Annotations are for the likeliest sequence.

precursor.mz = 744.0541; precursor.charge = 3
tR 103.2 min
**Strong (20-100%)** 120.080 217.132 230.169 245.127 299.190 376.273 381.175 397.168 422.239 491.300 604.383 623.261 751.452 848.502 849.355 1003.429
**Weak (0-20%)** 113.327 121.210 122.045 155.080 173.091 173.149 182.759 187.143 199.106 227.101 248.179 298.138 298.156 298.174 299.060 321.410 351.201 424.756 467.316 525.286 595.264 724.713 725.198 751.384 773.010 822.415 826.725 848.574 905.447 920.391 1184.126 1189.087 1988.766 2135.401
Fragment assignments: 623.261 b3+, 376.273 y1+, 120.080 Imm-F, 848.502 y5+, 230.169 intact tag, 491.300 y2+, 604.383 y3+, 217.132 FP-CO internal, 397.168 b1+, 849.355 b5+, 1003.429 b7-H2O+, 245.127 FP internal, 751.452 y4+, 920.391 b6+, 227.101 PE internal, 199.106 PE-CO internal, 525.286 b3-H3PO4+, 595.264 a3+, 298.138 PEA internal, 424.756 y5++, 751.384 b5-H3PO4+, 155.080 AT-H2O internal, 822.415 b6-H3PO4+, 173.091 AT internal
Match: [+229.1629]-S[+79.9663]PEPEATLTFPFLDK[+229.1629] - 0.99
Modifications: a TMT 6/10/11-plex tag on the N-terminus, phosphorylation on S1 and a TMT 6/10/11-plex tag on K15
Formula: C95[13C]8H159N18[15N]2O32P
Theoretical neutral mass: 2229.1376 Da
Mass error: +1.3 ppm
Bond coverage: 9 of 14
Taxon: Homo sapiens

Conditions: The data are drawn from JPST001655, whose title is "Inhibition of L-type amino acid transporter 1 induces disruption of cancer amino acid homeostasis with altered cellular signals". Species sampled: Homo sapiens. Enzyme: trypsin. The mass spectrometer used for acquisition was Q Exactive.